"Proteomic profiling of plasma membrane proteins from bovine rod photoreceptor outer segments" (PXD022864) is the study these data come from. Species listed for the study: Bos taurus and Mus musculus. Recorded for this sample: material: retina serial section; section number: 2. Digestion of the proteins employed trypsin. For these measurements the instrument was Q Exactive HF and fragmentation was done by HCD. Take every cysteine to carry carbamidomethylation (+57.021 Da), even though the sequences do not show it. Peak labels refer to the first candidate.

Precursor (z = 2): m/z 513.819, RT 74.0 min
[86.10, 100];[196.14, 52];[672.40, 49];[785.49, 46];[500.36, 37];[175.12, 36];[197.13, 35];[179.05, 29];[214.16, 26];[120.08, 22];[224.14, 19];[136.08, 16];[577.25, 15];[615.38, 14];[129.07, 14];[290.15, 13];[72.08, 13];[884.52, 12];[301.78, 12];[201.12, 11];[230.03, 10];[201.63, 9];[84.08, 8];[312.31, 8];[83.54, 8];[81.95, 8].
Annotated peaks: 175.12 [y1 +R], 500.36 [y4 +VLL], 615.38 [y5 +D], 672.40 [y6 +G], 785.49 [y7 +L], 224.14 [b2-18], 214.16 [a2], 72.08 [Imm-V], 86.10 [Imm-L/I]
First choice: QILGDVLLR, secure, 99%
Mods: none; Molecular formula: C46H83N13O13; Theoretical neutral mass: 1025.6233 Da; Share of listed intensity explained: 55%; Cleavages seen: 5 of 8; Protein: Nephrocystin-1 (Nphp1, Q9QY53); Position in protein: 541-549; Neutral mass: 1025.623 Da; Order not fixed by the main ion series: Q1-I2, V6-L8